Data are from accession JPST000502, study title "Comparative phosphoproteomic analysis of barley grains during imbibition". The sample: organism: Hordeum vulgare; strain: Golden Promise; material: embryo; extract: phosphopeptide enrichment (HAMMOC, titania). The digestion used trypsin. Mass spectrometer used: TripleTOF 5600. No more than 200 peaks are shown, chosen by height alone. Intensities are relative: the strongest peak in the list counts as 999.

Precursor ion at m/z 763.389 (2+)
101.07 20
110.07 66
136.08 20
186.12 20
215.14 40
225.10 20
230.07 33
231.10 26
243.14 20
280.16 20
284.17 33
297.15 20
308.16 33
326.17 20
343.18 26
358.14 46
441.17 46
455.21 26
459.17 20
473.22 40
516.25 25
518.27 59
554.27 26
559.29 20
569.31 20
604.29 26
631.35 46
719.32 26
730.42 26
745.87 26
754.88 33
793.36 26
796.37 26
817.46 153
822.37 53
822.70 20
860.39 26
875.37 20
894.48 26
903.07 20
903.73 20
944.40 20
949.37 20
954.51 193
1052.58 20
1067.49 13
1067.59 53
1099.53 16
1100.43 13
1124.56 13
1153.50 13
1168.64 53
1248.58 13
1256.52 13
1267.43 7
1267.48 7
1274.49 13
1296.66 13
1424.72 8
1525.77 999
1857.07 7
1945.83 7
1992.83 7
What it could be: {"DNQTIHSVLGTANR": 0.99}
Modifications: none
Molecular formula: C62H104N22O23
Intensity explained: 64%
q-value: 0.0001
Order not shown by the fragments: D1-N2, G10-R14
Interpreted peaks: immonium Q (101.07), immonium H (110.07), b2 (230.07), b4-H2O (441.17), y5 (518.27), y6 (631.35), y7 (730.42), precursor-NH3²⁺ (754.88), b7 (796.37), y8 (817.46), y9 (954.51), y10 (1067.59), y11 (1168.64), precursor (1525.77)